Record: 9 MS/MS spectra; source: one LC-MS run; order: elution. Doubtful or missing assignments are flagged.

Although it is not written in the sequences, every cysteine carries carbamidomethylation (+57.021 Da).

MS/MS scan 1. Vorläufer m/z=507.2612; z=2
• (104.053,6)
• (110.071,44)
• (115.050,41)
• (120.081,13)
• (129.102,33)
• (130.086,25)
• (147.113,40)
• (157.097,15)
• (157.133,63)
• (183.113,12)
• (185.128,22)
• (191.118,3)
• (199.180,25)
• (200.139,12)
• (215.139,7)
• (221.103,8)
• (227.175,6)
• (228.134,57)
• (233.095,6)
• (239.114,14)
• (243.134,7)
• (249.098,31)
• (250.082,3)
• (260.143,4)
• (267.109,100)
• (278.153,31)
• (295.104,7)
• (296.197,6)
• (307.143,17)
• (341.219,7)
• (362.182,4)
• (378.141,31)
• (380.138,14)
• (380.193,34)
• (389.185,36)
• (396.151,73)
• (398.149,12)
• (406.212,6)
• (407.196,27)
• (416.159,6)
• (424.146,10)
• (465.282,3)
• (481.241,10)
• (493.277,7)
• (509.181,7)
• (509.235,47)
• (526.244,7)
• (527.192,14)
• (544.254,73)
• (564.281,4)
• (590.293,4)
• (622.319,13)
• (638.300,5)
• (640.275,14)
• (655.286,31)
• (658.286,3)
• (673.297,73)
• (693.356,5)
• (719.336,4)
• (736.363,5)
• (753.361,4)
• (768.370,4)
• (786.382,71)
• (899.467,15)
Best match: (+43.01)-ALIEHEMK
Posterior probability: 99%
From protein: Acyl-protein thioesterase 2 (LYPLA2, O95372); Measured neutral mass: 1012.508 Da
Peak annotations: internal EH = 267.109 | internal EHE = 396.151 | y4 = 544.254 | y5 = 673.297 | y6 = 786.382 | b2 = 228.134 | internal IEHE = 509.235 | imm H = 110.071 | b1 = 115.050 | y1 = 147.113 | y3-H2O = 389.185 | internal IEH = 380.193 | y1-H2O = 129.102 | internal EH-H2O = 249.098 | internal EHE-H2O = 378.141 | y2 = 278.153 | y5-H2O = 655.286 | y3 = 407.196 | internal LI-CO = 199.180 | y1-NH3 = 130.086 | y7 = 899.467 | internal EH-CO = 239.114 | internal EHEM = 527.192 | internal HEM-H2O = 380.138 | internal HEM = 398.149 | a2 = 200.139 | y4-H2O = 526.244 | internal IE = 243.134 | internal LIEH = 493.277 | b3 = 341.219 | internal IE-CO = 215.139 | internal LI = 227.175 | imm M = 104.053 | b6 = 736.363 | internal IEH-H2O = 362.182 | y6-H2O = 768.370 | y2-H2O = 260.143

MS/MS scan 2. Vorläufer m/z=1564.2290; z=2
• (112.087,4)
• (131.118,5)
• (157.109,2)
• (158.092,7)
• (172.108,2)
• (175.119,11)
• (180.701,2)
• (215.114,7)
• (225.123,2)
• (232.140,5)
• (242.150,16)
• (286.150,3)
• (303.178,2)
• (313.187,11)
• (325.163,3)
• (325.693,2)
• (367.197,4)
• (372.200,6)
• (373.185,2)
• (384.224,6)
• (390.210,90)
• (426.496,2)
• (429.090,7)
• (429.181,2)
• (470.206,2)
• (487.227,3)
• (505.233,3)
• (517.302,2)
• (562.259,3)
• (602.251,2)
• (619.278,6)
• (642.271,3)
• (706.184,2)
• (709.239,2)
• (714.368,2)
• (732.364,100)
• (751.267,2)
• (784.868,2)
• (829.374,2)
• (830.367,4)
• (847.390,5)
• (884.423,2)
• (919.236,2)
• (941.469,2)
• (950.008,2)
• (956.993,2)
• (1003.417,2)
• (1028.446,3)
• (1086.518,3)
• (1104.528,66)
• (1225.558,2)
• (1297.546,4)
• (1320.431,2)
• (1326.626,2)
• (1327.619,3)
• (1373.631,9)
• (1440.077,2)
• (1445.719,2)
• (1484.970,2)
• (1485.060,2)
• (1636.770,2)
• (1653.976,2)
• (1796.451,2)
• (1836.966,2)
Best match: LQAALDDEEAGGRPAMEPGN(+0.98)GSLDLGGDSAGR
Posterior probability: 90%
From protein: Heterogeneous nuclear ribonucleoprotein U (HNRNPU, Q00839); Measured neutral mass: 3126.443 Da
Peak annotations: y8 = 732.364 | y4 = 390.210 | y12 = 1104.528 | b2 = 242.150 | b3 = 313.187 | y1 = 175.119 | y15 = 1373.631 | y2-NH3 = 215.114 | y1-NH3 = 158.092 | y7 = 619.278 | b4 = 384.224 | y4-H2O = 372.200 | y9 = 847.390 | y2 = 232.140 | y9-NH3 = 830.367 | imm R-NH3 = 112.087 | b4-NH3 = 367.197 | y6 = 562.259 | y5 = 505.233 | y12-H2O = 1086.518 | b13 iso1 = 1327.619 | y3-NH3 = 286.150 | y5-H2O = 487.227 | y3 = 303.178 | b13 = 1326.626 | y1-H2O = 157.109 | b2-NH3 = 225.123 | internal PAME = 429.181 | y7-NH3 = 602.251 | y9-H2O = 829.374 | y4-NH3 = 373.185

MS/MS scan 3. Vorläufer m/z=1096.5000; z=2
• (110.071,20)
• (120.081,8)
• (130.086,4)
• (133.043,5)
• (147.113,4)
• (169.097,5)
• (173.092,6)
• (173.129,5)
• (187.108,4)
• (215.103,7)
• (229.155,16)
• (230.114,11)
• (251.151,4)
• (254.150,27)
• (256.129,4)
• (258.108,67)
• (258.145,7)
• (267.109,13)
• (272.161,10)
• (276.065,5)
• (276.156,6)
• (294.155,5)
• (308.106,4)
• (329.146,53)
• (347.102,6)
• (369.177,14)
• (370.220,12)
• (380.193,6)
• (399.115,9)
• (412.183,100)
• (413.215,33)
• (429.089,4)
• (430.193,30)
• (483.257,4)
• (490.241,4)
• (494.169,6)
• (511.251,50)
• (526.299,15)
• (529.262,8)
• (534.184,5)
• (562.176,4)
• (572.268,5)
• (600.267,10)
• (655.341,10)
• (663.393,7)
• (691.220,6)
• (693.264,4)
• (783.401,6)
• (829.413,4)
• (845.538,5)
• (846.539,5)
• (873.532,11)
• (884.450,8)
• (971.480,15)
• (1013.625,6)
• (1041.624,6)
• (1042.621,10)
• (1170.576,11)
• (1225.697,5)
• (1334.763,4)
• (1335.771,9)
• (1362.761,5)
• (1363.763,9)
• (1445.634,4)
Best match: (+43.01)-DVATVAFCDAQSTQEIHEK
Posterior probability: 99%
From protein: C-terminal-binding protein 1 (CTBP1, Q13363); Measured neutral mass: 2190.985 Da
Peak annotations: b4-H2O = 412.183 | b2 = 258.108 | b3 = 329.146 | b5-H2O = 511.251 | y3 = 413.215 | b4 = 430.193 | internal VAT-H2O = 254.150 | imm H = 110.071 | y8 = 971.480 | y4 = 526.299 | internal HE = 267.109 | a2 = 230.114 | y10 = 1170.576 | y5 = 655.341 | internal VAT = 272.161 | imm F = 120.081 | y7 = 884.450 | b5 = 529.262 | y2-H2O = 258.145 | internal EIH = 380.193 | y6 = 783.401 | internal AFCD = 494.169 | internal CDA = 347.102 | y2 = 276.156 | internal AT = 173.092 | internal CD = 276.065 | imm C(cam) = 133.043 | internal FC = 308.106 | internal IH = 251.151 | y1 = 147.113 | y12 = 1445.634 | y1-NH3 = 130.086

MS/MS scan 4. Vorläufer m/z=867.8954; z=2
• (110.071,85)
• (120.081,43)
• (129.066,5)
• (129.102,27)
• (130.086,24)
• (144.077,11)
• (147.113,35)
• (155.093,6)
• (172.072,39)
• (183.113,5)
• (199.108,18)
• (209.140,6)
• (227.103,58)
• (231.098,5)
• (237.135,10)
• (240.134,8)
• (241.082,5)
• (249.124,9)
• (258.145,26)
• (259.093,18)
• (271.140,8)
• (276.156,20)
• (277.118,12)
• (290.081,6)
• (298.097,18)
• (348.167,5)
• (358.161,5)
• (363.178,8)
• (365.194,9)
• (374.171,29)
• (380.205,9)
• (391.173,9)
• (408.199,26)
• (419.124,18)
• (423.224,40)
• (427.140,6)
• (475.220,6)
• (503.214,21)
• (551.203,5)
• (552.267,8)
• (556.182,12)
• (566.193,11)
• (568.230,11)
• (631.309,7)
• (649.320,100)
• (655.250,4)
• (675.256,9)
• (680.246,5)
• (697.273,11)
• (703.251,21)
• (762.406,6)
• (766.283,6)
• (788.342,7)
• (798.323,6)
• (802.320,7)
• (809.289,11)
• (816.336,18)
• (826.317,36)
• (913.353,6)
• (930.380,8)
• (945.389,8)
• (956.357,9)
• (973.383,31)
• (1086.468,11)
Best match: (+43.01)-QVHCEEFIPEFEK
Posterior probability: 99%
From protein: Tubulin--tyrosine ligase-like protein 12 (TTLL12, Q14166); Measured neutral mass: 1733.776 Da
Peak annotations: y5 = 649.320 | imm H = 110.071 | internal PE = 227.103 | imm F = 120.081 | y3 = 423.224 | b1 = 172.072 | b6 = 826.317 | y1 = 147.113 | b7 = 973.383 | internal PEF = 374.171 | y1-H2O = 129.102 | y2-H2O = 258.145 | b3 = 408.199 | y1-NH3 = 130.086 | internal PEFE = 503.214 | y2 = 276.156 | internal HC = 298.097 | internal EE = 259.093 | internal PE-CO = 199.108 | internal CEE = 419.124 | internal HCEE = 556.182 | internal EF = 277.118 | b6-NH3 = 809.289 | b5 = 697.273 | a1 = 144.077 | b4 = 568.230 | internal CEEF = 566.193 | b8 = 1086.468 | internal VH = 237.135 | b7-NH3 = 956.357 | internal EF-CO = 249.124 | b3-NH3 = 391.173 | a3 = 380.205 | a7 = 945.389 | y4 = 552.267 | b2 = 271.140 | y5-H2O = 631.309 | internal CE = 290.081 | internal VH-CO = 209.140 | a6 = 798.323 | internal HCE = 427.140 | y6 = 762.406 | internal EE-CO = 231.098 | b5-NH3 = 680.246 | internal EE-H2O = 241.082 | b4-NH3 = 551.203

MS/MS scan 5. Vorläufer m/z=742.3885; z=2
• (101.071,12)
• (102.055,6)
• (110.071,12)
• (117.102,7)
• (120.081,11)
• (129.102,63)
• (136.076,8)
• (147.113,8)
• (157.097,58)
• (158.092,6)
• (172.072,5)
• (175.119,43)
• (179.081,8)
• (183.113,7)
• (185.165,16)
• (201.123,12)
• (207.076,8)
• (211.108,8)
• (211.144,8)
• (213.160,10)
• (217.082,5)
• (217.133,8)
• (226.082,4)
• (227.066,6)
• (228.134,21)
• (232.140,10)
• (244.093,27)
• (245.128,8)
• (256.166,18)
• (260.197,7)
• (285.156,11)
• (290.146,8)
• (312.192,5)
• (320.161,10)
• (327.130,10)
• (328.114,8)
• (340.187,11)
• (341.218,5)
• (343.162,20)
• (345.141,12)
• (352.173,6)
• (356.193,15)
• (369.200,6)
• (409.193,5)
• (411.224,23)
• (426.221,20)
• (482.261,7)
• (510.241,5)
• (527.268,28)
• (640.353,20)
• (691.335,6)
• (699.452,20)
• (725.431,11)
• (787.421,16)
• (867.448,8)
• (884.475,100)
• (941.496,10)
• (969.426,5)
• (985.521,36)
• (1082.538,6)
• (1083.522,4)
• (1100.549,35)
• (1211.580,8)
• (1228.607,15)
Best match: (+43.01)-LVQDTPFLTGHGR
Posterior probability: 99%
From protein: Caspase recruitment domain-containing protein 19 (CARD19, Q96LW7); Measured neutral mass: 1482.762 Da
Peak annotations: y8 = 884.475 | a1 = 129.102 | b1 = 157.097 | y1 = 175.119 | y9 = 985.521 | y10 = 1100.549 | y5 = 527.268 | internal QD = 244.093 | internal VQ = 228.134 | y6 = 640.353 | internal VQD = 343.162 | y4 = 426.221 | b2 = 256.166 | y7 = 787.421 | y11 = 1228.607 | imm H = 110.071 | imm Q = 101.071 | internal QDT = 345.141 | imm F = 120.081 | y2 = 232.140 | internal QDT-H2O = 327.130 | y8-NH3 = 867.448 | internal PF-CO = 217.133 | internal PF = 245.128 | y11-NH3 = 1211.580 | y3-NH3 = 352.173 | y1-NH3 = 158.092 | y10-H2O = 1082.538 | y3 = 369.200 | y4-NH3 = 409.193 | y5-NH3 = 510.241 | internal DT = 217.082 | y10-NH3 = 1083.522

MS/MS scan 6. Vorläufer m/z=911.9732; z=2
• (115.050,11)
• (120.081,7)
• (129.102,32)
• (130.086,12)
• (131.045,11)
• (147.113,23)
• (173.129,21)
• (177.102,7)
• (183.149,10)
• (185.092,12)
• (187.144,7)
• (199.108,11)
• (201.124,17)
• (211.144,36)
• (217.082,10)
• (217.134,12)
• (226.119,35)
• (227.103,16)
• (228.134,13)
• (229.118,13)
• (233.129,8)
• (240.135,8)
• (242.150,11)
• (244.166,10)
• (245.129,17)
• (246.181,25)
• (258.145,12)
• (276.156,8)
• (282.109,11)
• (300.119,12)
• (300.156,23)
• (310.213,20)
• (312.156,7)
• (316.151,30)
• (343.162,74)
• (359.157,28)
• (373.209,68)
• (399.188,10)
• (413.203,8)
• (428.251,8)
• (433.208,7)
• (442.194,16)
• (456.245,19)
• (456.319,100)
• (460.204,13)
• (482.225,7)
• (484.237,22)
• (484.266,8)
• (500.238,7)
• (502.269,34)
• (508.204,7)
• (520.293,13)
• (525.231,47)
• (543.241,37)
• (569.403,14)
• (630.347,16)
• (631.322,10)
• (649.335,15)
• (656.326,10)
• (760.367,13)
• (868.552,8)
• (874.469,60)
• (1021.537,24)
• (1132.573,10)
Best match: (+43.01)-SLDTTLQFPFKEPEK
Posterior probability: 99%
From protein: Proto-oncogene vav (VAV1, P15498); Measured neutral mass: 1821.932 Da
Peak annotations: y3 = 373.209 | y7 = 874.469 | b5-H2O = 543.241 | b2-H2O = 226.119 | y8-H2O++ = 502.269 | y1-H2O = 129.102 | b3 = 359.157 | y8 = 1021.537 | y1 = 147.113 | y4-H2O = 484.237 | b4-H2O = 442.194 | y5 = 630.347 | internal FPFK = 520.293 | b4 = 460.204 | y1-NH3 = 130.086 | y2-H2O = 258.145 | b1 = 131.045 | y9-NH3 = 1132.573 | b6-H2O = 656.326 | y2 = 276.156 | imm F = 120.081

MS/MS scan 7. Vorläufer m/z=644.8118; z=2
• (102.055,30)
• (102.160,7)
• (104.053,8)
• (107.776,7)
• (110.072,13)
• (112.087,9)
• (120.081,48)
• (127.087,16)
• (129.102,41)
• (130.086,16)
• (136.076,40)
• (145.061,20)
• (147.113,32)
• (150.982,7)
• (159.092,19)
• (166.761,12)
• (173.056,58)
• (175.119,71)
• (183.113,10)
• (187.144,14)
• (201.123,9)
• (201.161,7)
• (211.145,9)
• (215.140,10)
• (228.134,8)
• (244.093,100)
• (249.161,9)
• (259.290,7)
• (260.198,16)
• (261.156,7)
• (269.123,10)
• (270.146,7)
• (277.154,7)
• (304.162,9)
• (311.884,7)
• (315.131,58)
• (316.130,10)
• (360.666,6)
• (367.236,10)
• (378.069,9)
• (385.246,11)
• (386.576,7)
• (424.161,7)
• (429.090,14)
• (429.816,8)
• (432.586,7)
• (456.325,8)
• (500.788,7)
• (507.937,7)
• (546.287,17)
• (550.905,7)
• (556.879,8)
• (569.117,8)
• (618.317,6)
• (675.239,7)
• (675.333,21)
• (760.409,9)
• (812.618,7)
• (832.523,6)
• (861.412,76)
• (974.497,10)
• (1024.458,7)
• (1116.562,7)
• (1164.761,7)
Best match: (+43.01)-EAAIWELEER
Posterior probability: 99%
From protein: STE20-like serine/threonine-protein kinase (SLK, Q9H2G2); Measured neutral mass: 1287.609 Da
Peak annotations: b2 = 244.093 | y6 = 861.412 | y1 = 175.119 | b3 = 315.131 | b1 = 173.056 | imm E = 102.055 | y5 = 675.333 | a1 = 145.061 | imm W = 159.092 | y4 = 546.287 | y7 = 974.497 | internal WE = 316.130 | y2 = 304.162 | imm R-NH3 = 112.087 | y9 = 1116.562

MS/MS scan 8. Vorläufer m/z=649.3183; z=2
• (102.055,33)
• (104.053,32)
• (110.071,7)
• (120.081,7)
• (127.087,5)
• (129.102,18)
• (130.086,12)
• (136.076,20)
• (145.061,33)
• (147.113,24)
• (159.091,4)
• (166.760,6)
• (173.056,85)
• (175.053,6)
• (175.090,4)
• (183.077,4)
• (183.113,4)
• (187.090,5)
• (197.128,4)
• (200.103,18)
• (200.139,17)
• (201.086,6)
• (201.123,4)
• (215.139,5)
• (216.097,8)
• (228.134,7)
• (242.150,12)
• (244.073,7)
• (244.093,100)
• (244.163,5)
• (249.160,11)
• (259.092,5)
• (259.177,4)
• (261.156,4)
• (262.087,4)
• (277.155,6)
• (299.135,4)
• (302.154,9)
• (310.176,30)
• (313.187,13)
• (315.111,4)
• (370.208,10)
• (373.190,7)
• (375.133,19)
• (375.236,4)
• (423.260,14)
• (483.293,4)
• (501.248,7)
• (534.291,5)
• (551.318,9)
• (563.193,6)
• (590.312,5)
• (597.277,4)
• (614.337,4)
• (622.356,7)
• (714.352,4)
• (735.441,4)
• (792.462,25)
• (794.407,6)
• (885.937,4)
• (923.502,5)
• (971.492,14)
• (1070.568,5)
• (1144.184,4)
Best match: (+43.01)-EAMMGLAQLYK
Posterior probability: 50%
Other candidates: (+43.01)-EAMMGLAQIYK [50%]
Measured neutral mass: 1296.622 Da
Peak annotations, taking the likeliest candidate: b2 = 244.093 | b1 = 173.056 | a1 = 145.061 | imm E = 102.055 | imm M = 104.053 | y2 = 310.176 | y7 = 792.462 | y1 = 147.113 | imm Y = 136.076 | b3 = 375.133 | y1-H2O = 129.102 | internal AQ = 200.103 | y3 = 423.260 | internal LAQ = 313.187 | y1-NH3 = 130.086 | internal QL = 242.150 | internal LY-CO = 249.160 | internal GLAQ = 370.208 | y4 = 551.318 | internal MGL = 302.154 | a2 = 216.097 | internal MGLA = 373.190 | y5 = 622.356 | internal LY = 277.155 | b5 = 563.193 | y4-NH3 = 534.291 | y8 = 923.502 | y6 = 735.441

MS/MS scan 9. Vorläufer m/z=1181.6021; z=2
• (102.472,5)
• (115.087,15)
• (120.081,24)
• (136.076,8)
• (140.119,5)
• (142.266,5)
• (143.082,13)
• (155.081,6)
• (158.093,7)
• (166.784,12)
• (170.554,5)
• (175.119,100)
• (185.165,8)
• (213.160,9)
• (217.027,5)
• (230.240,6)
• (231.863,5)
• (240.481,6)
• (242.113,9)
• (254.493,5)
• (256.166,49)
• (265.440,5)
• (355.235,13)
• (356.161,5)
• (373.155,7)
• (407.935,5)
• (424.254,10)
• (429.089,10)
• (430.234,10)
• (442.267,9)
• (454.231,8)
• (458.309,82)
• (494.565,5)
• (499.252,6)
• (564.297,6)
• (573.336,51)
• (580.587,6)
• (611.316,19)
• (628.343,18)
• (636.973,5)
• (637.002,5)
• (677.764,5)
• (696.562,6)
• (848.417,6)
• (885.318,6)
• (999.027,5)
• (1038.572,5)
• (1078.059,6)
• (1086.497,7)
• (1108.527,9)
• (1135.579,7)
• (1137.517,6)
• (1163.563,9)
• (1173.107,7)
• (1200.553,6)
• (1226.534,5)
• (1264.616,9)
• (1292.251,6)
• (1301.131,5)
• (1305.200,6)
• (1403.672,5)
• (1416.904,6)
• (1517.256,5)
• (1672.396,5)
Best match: (+43.01)-VLVSLSAGGRDEGNYLDDALVR
Posterior probability: 90%
From protein: Annexin A4 (ANXA4, P09525); Measured neutral mass: 2361.190 Da
Peak annotations: y1 = 175.119 | y4 = 458.309 | y5 = 573.336 | b2 = 256.166 | a1 = 115.087 | b3 = 355.235 | b1 = 143.082 | b4-H2O = 424.254 | internal LV = 213.160 | y11 = 1264.616 | b4 = 442.267 | internal LV-CO = 185.165 | imm Y = 136.076 | y1-NH3 = 158.093 | y10 = 1135.579

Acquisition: Sample: Homo sapiens. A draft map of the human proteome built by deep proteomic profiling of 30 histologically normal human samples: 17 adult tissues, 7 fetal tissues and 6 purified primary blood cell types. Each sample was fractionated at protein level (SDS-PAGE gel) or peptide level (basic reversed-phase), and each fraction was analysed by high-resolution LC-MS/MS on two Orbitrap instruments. Sample details: clinical group: histologically normal; time: adult; material: CD4+ T cells; extract: basic reversed-phase peptide fractionation; method: basic reversed-phase fractionation, LTQ Orbitrap Velos; fraction: 20. The peptides come from proteins digested with trypsin. Fragmentation method: HCD.